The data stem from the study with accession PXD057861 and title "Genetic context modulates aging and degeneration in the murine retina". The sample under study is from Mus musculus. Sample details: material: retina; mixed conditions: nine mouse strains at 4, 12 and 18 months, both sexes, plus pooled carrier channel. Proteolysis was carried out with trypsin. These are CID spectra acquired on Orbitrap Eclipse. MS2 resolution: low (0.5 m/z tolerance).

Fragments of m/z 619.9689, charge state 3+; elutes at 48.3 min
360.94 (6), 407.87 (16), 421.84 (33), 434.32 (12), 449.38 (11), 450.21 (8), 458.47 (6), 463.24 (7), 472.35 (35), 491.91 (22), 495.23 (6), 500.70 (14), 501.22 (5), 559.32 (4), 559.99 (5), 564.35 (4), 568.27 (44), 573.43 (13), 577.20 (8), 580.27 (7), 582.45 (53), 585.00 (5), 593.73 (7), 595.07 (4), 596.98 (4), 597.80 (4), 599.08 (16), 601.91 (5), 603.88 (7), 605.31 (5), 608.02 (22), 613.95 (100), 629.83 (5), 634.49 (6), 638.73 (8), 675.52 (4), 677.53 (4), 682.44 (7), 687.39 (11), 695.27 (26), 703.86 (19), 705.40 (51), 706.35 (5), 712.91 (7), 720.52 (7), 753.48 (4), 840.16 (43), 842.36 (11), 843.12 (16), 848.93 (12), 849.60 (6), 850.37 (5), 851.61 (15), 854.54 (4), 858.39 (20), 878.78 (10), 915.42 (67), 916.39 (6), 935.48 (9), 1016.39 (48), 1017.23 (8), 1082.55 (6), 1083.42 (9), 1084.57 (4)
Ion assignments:
y3: 495.23
y5: 695.27
y6: 858.39
y7: 915.42
y8: 1016.39
y9++: 577.20
y12++: 712.91
b1: 434.32
b3: 634.49
b4: 705.40
b5++: 421.84
b6++: 472.35
b7++: 500.70
b8++: 582.45
b10++: 682.44
y7-H2O++: 449.38
y9-H2O++: 568.27
y12-H2O++: 703.86
b4-H2O: 687.39
b7-H2O++: 491.91
b8-H2O++: 573.43
b12++ or b5: 842.36
prec-H2O+++: 613.95
b4 isotope: 706.35
y7 isotope: 916.39
y8 isotope: 1017.23
Proposed sequence: [TMTpro]-ELSAHTGYLSC[Carbamidomethyl]C[Carbamidomethyl]R
Match confidence: 0.99
Runners-up: none found
Modifications: a TMTpro tag on the N-terminus, carbamidomethylation on C11 and carbamidomethylation on C12 | Calculated mass: 1856.8834 Da | Bonds covered: 8 of 12 | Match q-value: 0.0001 | Taxon: Mus musculus | Precursor neutral mass: 1856.885 Da